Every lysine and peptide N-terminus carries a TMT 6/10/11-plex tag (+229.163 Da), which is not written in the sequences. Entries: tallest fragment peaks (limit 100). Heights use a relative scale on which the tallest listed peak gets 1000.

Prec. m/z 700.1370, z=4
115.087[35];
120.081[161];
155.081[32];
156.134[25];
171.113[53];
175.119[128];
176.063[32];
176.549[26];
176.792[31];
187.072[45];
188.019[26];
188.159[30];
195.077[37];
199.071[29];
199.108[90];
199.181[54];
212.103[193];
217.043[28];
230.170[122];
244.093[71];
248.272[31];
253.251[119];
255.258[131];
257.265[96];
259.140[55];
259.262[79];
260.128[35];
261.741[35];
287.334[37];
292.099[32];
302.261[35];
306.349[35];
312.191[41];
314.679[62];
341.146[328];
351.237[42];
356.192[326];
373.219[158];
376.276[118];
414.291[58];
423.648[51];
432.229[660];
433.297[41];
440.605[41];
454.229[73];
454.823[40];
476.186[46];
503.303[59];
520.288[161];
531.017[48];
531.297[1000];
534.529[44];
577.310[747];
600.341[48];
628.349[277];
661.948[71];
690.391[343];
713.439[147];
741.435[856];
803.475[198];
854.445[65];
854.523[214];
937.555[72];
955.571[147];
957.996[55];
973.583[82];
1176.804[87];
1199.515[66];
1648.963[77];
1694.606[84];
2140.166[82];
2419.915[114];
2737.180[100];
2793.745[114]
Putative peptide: SDVPIITPNELTEADGLLLGFPTR - near certain
Formula: C123[13C]4H206N29[15N]O40; Precursor mass error: +2.7 ppm; Share of listed intensity explained: 72%; Bonds covered: 13 of 23; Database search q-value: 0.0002; Source protein: NAD(P)H dehydrogenase (quinone) (KIW84_072770, A0A9D4VPG2); Protein positions: 59-82; Species: Pisum sativum; Residues whose order the peaks leave open: S1-D2, P8-D15, G16-L17, P22-T23
Identified fragments: 175.12 (y1) | 373.22 (y3) | 520.29 (y4) | 577.31 (y5) | 690.39 (y6) | 803.48 (y7) | 973.58 (y9) | 432.23 (b2) | 531.30 (b3) | 628.35 (b4) | 741.44 (b5) | 854.52 (b6) | 955.57 (b7) | 259.14 (y2-NH3) | 356.19 (y3-NH3) | 937.56 (b7-H2O) | 503.30 (a3) | 713.44 (a5) | 171.11 (internal GL) | 187.07 (internal AD) | 199.11 (internal TP) | 212.10 (internal PN) | 244.09 (internal NE) | 312.19 (internal ITP) | 341.15 (internal PNE) | 454.23 (internal PNEL) | 120.08 (immonium F) | 230.17 (whole tag)

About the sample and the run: Sample source (organism): Lathyrus oleraceus subsp. oleraceus. Yellow pea seeds were treated with radio frequency processing and the protein isolate was analysed by TMT-labelled global proteomics. Runs are fractions of two TMT plexes; the mixed conditions are labelled within each run. The sample: material: seed protein isolate. Digestion of the proteins employed trypsin. Which instrument? Q Exactive.